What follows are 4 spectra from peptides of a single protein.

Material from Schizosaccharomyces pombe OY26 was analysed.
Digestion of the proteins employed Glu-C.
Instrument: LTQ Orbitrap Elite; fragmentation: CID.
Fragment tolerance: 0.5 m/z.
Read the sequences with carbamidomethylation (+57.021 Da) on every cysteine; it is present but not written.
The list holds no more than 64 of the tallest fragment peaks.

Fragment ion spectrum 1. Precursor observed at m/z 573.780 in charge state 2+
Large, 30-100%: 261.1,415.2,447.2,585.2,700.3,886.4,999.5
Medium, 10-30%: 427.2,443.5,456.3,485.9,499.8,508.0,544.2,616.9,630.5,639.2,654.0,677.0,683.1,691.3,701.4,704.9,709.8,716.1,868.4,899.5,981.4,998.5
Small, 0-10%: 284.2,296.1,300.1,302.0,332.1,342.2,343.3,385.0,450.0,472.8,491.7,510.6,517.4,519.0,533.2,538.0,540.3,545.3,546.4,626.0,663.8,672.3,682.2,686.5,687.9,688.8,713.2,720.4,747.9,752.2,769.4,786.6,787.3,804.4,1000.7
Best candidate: VDQLEDSVIE (confidence 99%)
Fragment annotation: 999.5 is b9 | 700.3 is b6 | 886.4 is b8 | 447.2 is y4 | 261.1 is y2 | 585.2 is b5 | 691.3 is y6 | 868.4 is b8-H2O | 981.4 is b9-H2O | 456.3 is b4 | 701.4 is b6 13C | 787.3 is b7 | 682.2 is b6-H2O | 804.4 is y7 | 672.3 is a6 | 342.2 is y3-H2O | 769.4 is b7-H2O

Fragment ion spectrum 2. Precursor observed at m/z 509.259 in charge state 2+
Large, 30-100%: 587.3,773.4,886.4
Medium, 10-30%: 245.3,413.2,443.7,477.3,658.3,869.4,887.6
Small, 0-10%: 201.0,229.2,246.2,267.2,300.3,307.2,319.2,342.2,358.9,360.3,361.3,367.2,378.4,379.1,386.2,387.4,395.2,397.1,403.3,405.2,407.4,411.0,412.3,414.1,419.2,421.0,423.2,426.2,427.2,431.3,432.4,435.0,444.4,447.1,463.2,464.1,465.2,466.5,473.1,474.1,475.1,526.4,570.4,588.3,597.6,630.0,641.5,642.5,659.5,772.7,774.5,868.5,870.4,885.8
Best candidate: MPMNIADLI (confidence 98%)
Fragment annotation: 886.4 is y8 or b8 | 773.4 is b7 | 587.3 is b5 | 658.3 is y6 or b6 | 869.4 is b8-NH3 or y8-NH3 | 413.2 is y4-H2O | 245.3 is y2 | 774.5 is b7 13C | 431.3 is y4 | 588.3 is b5 13C | 229.2 is b2 | 414.1 is y4-H2O 13C | 432.4 is y4 13C

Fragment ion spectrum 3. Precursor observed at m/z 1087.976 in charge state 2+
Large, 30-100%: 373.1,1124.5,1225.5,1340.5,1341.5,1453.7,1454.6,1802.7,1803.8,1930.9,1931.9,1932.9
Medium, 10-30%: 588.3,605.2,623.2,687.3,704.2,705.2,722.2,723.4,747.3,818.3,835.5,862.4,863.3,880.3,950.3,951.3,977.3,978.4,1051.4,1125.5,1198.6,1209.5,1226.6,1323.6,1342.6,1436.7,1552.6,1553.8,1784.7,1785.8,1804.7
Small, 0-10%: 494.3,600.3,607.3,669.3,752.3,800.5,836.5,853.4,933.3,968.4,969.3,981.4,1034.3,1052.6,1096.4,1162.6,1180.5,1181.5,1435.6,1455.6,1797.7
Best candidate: TNYDEVIDTFDDM(ox)NLKPE (confidence 99%)
Fragment annotation: 1340.5 is y11 | 1341.5 is y11 13C | 1930.9 is b16 | 1453.7 is y12 | 1454.6 is y12 13C | 1803.8 is b15 13C | 1802.7 is b15 | 1225.5 is y10 | 1124.5 is y9 | 373.1 is y3 | 977.3 is y8 | 1226.6 is y10 13C | 835.5 is b7 | 1125.5 is y9 13C | 978.4 is y8 13C | 722.2 is b6 | 950.3 is b8 | 1323.6 is y11-NH3 | 818.3 is b7-NH3 | 1784.7 is b15-H2O | 1051.4 is b9 | 862.4 is y7 | 705.2 is b6-NH3 | 605.2 is b5-H2O | 1552.6 is y13 | 704.2 is b6-H2O | 747.3 is y6 | 623.2 is b5 | 863.3 is y7 13C | 1198.6 is b10 | 1180.5 is b10-H2O | 600.3 is y5 | 1435.6 is y12-H2O | 494.3 is b4 | 836.5 is b7 13C | 933.3 is b8-NH3 | 1034.3 is b9-NH3

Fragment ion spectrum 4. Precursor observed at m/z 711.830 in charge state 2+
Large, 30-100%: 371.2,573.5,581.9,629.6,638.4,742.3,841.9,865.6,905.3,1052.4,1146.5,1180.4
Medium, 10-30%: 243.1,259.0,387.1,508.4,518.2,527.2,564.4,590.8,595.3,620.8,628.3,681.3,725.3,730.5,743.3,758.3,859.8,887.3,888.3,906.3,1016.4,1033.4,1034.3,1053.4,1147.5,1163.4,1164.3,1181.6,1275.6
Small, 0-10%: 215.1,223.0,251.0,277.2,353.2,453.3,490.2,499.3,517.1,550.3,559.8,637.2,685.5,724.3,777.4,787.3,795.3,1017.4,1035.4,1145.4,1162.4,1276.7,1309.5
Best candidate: IEQFYNTHIEE (confidence 99%)
Fragment annotation: 905.3 is y7 | 581.9 is y9-H2O(2+) | 1052.4 is y8 | 742.3 is y6 | 1180.4 is y9 | 638.4 is b10(2+) | 1146.5 is b9 | 371.2 is b3 | 628.3 is y5 | 243.1 is b2 | 906.3 is y7 13C | 681.3 is b5 | 518.2 is b4 | 590.8 is y9(2+) | 1033.4 is b8 | 1053.4 is y8 13C | 527.2 is y4 | 1181.6 is y9 13C | 1016.4 is b8-NH3 | 1275.6 is b10 | 1163.4 is y9-NH3 | 1034.3 is b8 13C | 1147.5 is b9 13C | 259.0 is y2-H2O | 887.3 is y7-H2O | 743.3 is y6 13C | 725.3 is y6-NH3 | 1164.3 is y9-NH3 13C | 1309.5 is y10 | 724.3 is y6-H2O | 215.1 is a2 | 490.2 is a4 | 1276.7 is b10 13C | 453.3 is y7(2+) | 1017.4 is b8-NH3 13C | 277.2 is y2 | 777.4 is b6-H2O | 795.3 is b6 | 353.2 is b3-H2O

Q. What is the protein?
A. ATP-dependent RNA helicase eIF4A (tif1, P47943).

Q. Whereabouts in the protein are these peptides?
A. VDQLEDSVIE (2-11), TNYDEVIDTFDDMNLKPE (12-29), IEQFYNTHIEE (373-383), MPMNIADLI (384-392).

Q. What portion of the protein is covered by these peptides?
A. Covered residues: 48/392 (12%).